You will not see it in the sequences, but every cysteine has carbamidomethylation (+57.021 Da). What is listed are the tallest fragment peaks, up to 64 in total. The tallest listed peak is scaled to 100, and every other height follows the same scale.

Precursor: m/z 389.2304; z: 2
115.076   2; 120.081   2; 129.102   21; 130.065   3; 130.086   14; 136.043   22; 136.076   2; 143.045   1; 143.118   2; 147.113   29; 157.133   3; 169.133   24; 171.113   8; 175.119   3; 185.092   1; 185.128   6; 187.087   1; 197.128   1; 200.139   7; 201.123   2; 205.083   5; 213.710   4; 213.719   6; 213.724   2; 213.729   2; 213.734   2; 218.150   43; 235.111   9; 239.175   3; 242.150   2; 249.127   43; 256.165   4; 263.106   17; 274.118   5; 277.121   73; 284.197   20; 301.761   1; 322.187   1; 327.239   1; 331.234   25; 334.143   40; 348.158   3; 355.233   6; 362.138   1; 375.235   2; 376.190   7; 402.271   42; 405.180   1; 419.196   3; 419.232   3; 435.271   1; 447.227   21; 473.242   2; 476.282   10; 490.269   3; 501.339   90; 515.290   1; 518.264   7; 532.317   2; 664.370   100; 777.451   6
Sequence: EFGILAK
Estimated confidence: 95%
PTMs: none
Elemental formula: C37H60N8O10
Calculated monoisotopic mass: 776.4432 Da
Intensity explained: 60%
Bond coverage: 5 of 6
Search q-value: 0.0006
Observed mass: 776.446 Da
Residues the ladder does not order: E1-F2
Annotation:
115.076   2 (?); 120.081   2 (F immonium); 129.102   21 (y1-H2O); 130.065   3 (?); 130.086   14 (y1-NH3); 136.043   22 (?); 136.076   2 (?); 143.045   1 (?); 143.118   2 (int. GI-CO); 147.113   29 (y1); 157.133   3 (int. LA-CO); 169.133   24 (?); 171.113   8 (int. GI); 175.119   3 (?); 185.092   1 (?); 185.128   6 (int. LA); 187.087   1 (?); 197.128   1 (?); 200.139   7 (y2-H2O); 201.123   2 (y2-NH3); 205.083   5 (?); 213.710   4 (?); 213.719   6 (?); 213.724   2 (?); 213.729   2 (?); 213.734   2 (?); 218.150   43 (y2); 235.111   9 (?); 239.175   3 (?); 242.150   2 (?); 249.127   43 (a2); 256.165   4 (?); 263.106   17 (?); 274.118   5 (?); 277.121   73 (b2); 284.197   20 (int. GIL); 301.761   1 (?); 322.187   1 (?); 327.239   1 (?); 331.234   25 (y3); 334.143   40 (b3); 348.158   3 (?); 355.233   6 (int. GILA); 362.138   1 (?); 375.235   2 (?); 376.190   7 (?); 402.271   42 (?); 405.180   1 (?); 419.196   3 (?); 419.232   3 (a4); 435.271   1 (?); 447.227   21 (b4); 473.242   2 (?); 476.282   10 (?); 490.269   3 (?); 501.339   90 (y5); 515.290   1 (?); 518.264   7 (?); 532.317   2 (?); 664.370   100 (?); 777.451   6 (prec)

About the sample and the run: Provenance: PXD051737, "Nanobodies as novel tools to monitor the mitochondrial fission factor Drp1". The biological source of the sample is Homo sapiens. Recorded for this sample: strain: U2OS; material: cell lysate pull-down (bound fraction); extract: nanotrap immunoprecipitation. The peptides come from proteins digested with trypsin. Mass spectrometer: Q Exactive HF. Processing: isotope clusters collapsed and converted to charge 1; other peaks left as measured.